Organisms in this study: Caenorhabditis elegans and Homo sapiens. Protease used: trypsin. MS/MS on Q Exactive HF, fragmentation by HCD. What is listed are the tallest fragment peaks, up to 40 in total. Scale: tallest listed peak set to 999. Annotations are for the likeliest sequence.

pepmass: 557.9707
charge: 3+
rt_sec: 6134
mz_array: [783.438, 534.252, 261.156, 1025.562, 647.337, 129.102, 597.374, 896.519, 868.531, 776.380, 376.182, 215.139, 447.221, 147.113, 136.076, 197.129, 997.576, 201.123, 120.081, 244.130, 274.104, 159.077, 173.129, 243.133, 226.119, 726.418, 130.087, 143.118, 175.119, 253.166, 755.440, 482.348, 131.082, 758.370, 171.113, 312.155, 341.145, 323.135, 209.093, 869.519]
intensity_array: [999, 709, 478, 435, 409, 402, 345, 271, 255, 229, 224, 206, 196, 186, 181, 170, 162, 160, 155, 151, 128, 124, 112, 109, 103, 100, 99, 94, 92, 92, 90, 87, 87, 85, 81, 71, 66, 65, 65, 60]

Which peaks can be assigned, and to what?
147.113,y1
261.156,y2
131.082,y2^2
376.182,y3
447.221,y4
534.252,y5
647.337,y6
776.380,y7
482.348,b4
597.374,b5
726.418,b6
783.438,b7
896.519,b8
1025.562,b9
129.102,y1-18
130.087,y1-17
244.130,y2-17
758.370,y7-18
253.166,b2-17
755.440,a7
868.531,a8
143.118,internal GL-28
159.077,internal SA
171.113,internal GL
173.129,internal IS-28
201.123,internal IS
215.139,internal LE-28
243.133,internal LE
274.104,internal SAD

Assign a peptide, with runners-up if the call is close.
IRVLDEGLEISADNK (0.99)

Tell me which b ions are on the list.
b4, b5, b6, b7, b8 and b9.

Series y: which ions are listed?
y1, y2, y3, y4, y5, y6 and y7.